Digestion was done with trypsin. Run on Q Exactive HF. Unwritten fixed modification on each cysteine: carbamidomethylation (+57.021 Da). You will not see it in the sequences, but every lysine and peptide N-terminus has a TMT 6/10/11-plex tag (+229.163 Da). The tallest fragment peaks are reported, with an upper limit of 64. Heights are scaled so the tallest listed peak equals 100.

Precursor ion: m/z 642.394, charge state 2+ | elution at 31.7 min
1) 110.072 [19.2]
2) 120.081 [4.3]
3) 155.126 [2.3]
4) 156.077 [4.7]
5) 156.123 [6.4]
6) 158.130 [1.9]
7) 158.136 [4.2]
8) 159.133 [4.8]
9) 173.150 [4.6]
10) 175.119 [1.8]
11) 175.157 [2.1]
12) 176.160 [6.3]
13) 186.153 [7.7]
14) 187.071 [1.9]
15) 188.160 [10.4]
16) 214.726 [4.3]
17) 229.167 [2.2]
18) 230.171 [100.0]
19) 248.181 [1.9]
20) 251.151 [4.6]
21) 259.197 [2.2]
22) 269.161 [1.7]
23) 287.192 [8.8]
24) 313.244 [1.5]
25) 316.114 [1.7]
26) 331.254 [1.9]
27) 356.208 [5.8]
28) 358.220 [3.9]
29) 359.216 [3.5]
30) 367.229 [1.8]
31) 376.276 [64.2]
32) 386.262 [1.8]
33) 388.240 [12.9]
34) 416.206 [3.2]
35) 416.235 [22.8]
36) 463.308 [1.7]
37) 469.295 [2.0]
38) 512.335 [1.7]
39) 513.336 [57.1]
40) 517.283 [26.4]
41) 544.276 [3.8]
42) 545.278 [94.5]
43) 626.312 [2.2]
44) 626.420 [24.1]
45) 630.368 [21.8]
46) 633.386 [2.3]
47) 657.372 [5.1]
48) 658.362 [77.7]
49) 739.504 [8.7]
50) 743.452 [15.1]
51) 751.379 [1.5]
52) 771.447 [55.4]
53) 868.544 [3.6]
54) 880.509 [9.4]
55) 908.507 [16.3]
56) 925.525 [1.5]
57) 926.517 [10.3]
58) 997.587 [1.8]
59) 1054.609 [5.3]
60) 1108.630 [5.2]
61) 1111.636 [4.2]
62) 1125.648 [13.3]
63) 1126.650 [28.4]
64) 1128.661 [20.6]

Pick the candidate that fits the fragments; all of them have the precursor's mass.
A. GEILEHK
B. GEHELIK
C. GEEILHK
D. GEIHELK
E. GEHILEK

C; GEEILHK.

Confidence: 99%
Peaks accounted for: 376.276 -> y1, 513.336 -> y2, 626.420 -> y3, 739.504 -> y4, 868.544 -> y5, 997.587 -> y6, 287.192 -> b1, 416.235 -> b2, 545.278 -> b3, 658.362 -> b4, 771.447 -> b5, 908.507 -> b6, 259.197 -> a1, 388.240 -> a2, 517.283 -> a3, 630.368 -> a4, 743.452 -> a5, 880.509 -> a6, 633.386 -> precursor-H2O++, 251.151 -> int LH, 110.072 -> H immonium, 230.171 -> whole tag